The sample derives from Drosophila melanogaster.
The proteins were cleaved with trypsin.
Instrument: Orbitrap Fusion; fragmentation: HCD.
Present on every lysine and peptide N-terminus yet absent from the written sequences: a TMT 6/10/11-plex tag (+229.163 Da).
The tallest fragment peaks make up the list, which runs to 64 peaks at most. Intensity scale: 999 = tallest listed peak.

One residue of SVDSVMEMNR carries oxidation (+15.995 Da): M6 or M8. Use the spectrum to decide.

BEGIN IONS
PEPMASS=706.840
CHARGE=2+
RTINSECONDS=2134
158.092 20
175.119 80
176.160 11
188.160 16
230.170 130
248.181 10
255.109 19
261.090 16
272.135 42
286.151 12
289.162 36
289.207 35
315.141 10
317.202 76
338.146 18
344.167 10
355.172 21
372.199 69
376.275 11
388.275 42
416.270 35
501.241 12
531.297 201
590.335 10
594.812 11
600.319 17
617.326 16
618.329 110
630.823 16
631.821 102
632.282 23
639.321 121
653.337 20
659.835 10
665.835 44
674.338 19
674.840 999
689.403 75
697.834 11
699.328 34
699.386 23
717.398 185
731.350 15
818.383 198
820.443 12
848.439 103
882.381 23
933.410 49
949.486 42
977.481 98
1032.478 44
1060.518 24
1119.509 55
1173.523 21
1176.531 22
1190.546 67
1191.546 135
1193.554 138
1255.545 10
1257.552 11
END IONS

There is a fit between b6 at 848.439 and b7 at 977.481 and M8, and none between b6 at 848.439 and b7 at 977.481 and M6. M8 is the site: SVDSVMEM(ox)NR.

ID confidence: firm, 99%
Explained peaks: 158.092 y1-NH3, 175.119 y1, 230.170 tag ion, 272.135 y2-NH3, 289.162 y2, 289.207 a1, 317.202 b1, 372.199 y3-CH4SO, 388.275 a2, 416.270 b2, 501.241 y4-CH4SO, 531.297 b3, 590.335 a4, 600.319 b4-H2O, 618.329 b4, 632.282 y5-CH4SO, 674.840 precursor-CH4SO^2+, 689.403 a5, 697.834 precursor-H2O^2+, 699.386 b5-H2O, 717.398 b5, 731.350 y6-CH4SO, 818.383 y7-CH4SO, 820.443 a6, 848.439 b6, 882.381 y7, 933.410 y8-CH4SO, 949.486 a7, 977.481 b7, 1032.478 y9-CH4SO, 1060.518 b8-CH4SO